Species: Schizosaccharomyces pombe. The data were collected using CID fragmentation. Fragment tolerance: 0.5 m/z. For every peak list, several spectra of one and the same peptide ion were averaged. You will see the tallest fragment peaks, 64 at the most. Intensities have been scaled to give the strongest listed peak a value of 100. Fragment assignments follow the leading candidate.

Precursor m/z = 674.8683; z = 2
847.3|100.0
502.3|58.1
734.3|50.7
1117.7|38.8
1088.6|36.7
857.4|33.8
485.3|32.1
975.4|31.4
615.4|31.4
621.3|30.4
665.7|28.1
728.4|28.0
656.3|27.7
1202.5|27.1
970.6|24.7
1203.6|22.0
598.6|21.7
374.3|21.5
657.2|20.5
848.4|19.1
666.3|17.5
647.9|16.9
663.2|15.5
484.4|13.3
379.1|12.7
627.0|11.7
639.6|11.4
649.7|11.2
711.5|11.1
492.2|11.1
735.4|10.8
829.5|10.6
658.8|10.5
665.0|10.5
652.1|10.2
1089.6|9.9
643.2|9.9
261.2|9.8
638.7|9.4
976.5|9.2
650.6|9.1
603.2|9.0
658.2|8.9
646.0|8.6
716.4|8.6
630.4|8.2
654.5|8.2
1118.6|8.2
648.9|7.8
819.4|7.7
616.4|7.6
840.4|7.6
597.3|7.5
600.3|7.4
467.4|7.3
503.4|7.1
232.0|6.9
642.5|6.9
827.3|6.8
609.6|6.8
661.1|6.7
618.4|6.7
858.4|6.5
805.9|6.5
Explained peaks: 261.2 = y2; 374.3 = y3; 502.3 = y4; 615.4 = y5; 728.4 = y6; 857.4 = y7; 970.6 = y8; 1117.7 = y9; 639.6 = y10^2+; 232.0 = b2; 379.1 = b3; 492.2 = b4; 621.3 = b5; 734.3 = b6; 847.3 = b7; 975.4 = b8; 1088.6 = b9; 1202.5 = b10; 485.3 = y4-NH3; 597.3 = y5-H2O; 840.4 = y7-NH3; 603.2 = b5-H2O; 716.4 = b6-H2O; 829.5 = b7-H2O; 819.4 = a7; 665.7 = precursor-H2O^2+; 503.4 = y4 M+1; 616.4 = y5 M+1; 735.4 = b6 M+1; 848.4 = b7 M+1; 858.4 = y7 M+1; 976.5 = b8 M+1; 1089.6 = b9 M+1; 1118.6 = y9 M+1; 1203.6 = b10 M+1
Match: AC[Carbamidomethyl]FLELIQLNK [near certain, 99%]
Modifications: carbamidomethylation on C2; Formula: C61H101N15O17S; From protein: Uncharacterized protein UNK4,15 (SPAC2E11.15, O14080); Residues: 183-193; Organism: Schizosaccharomyces pombe; Residues the ladder does not order: none